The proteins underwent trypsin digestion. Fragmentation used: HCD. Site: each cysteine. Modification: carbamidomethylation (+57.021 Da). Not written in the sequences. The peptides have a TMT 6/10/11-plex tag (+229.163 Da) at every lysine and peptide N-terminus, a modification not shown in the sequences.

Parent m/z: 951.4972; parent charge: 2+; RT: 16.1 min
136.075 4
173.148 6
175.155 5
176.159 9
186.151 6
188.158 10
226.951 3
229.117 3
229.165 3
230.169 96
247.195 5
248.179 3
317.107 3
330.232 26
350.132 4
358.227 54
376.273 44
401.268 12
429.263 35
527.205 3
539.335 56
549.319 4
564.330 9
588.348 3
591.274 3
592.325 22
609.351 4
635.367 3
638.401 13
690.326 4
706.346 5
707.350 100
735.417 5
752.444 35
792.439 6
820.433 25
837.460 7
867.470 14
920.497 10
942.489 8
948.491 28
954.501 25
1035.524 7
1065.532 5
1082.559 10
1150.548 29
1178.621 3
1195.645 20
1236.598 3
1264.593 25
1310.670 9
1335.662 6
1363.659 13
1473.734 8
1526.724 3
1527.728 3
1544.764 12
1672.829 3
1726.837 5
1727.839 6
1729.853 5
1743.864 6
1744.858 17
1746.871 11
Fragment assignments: Imm-Y at 136.075, internal DL at 229.117, whole tag at 230.169, internal SDN at 317.107, a1 at 330.232, internal AYD at 350.132, b1 at 358.227, y1 at 376.273, a2 at 401.268, b2 at 429.263, y2 at 539.335, a3 at 564.330, b3 at 592.325, y3 at 638.401, b4-NH3 at 690.326, b4 at 707.350, y4-NH3 at 735.417, y4 at 752.444, a5 at 792.439, b5 at 820.433, y5 at 867.470, a6 at 920.497, p-H2O²⁺ at 942.489, b6 at 948.491, y6 at 954.501, b7 at 1035.524, y7-NH3 at 1065.532, y7 at 1082.559, b8 at 1150.548, y8-NH3 at 1178.621, y8 at 1195.645, a9 at 1236.598, b9 at 1264.593, y9 at 1310.670, a10 at 1335.662, b10 at 1363.659, y10 at 1473.734, b11 at 1526.724, y11-NH3 at 1527.728, y11 at 1544.764
Call: QAYDLQSDNVYK [99%]
PTMs: only the fixed ones
Molecular formula: C79[13C]8H134N18[15N]2O27
Monoisotopic mass: 1900.9936 Da
Bond coverage: 11 of 11
Observed mass: 1900.980 Da